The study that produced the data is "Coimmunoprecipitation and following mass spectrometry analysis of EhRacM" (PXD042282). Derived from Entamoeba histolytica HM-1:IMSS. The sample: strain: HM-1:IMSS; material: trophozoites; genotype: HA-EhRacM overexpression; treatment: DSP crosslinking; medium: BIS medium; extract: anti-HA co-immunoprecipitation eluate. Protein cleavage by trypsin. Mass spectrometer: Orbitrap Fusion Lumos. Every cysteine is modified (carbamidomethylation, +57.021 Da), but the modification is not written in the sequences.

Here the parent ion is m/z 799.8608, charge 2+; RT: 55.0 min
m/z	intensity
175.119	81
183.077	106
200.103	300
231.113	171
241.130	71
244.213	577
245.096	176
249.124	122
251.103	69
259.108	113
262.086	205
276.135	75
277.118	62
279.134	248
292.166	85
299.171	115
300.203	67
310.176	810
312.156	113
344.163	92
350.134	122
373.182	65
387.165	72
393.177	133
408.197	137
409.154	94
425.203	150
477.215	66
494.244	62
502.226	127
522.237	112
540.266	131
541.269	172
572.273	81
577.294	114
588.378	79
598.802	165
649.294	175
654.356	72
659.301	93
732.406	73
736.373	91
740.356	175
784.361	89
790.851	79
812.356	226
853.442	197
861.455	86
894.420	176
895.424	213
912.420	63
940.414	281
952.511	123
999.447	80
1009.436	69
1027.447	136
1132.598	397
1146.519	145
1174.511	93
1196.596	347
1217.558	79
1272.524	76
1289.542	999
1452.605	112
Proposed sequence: TRDEFYQSFDYK
P(correct): 0.99
Alternatives: none close
Modifications: none
Chemical formula: C73H99N17O24
Calculated monoisotopic mass: 1597.7049 Da
Share of listed intensity explained: 41%
Cleavages seen: 9 of 11
Species: Entamoeba histolytica
Precursor neutral mass: 1597.707 Da
Residues the ladder does not order: T1-D3
Peak labels:
241.130 → b2-NH3
292.166 → y2-H2O
310.176 → y2
350.134 → int SFD
373.182 → b3
425.203 → y3
502.226 → b4
572.273 → y4
649.294 → b5
659.301 → y5
784.361 → a6
790.851 → parent-H2O++
812.356 → b6
912.420 → a7
940.414 → b7
999.447 → a8
1009.436 → b8-H2O
1027.447 → b8
1146.519 → a9
1174.511 → b9
1272.524 → b10-NH3
1289.542 → b10
1452.605 → b11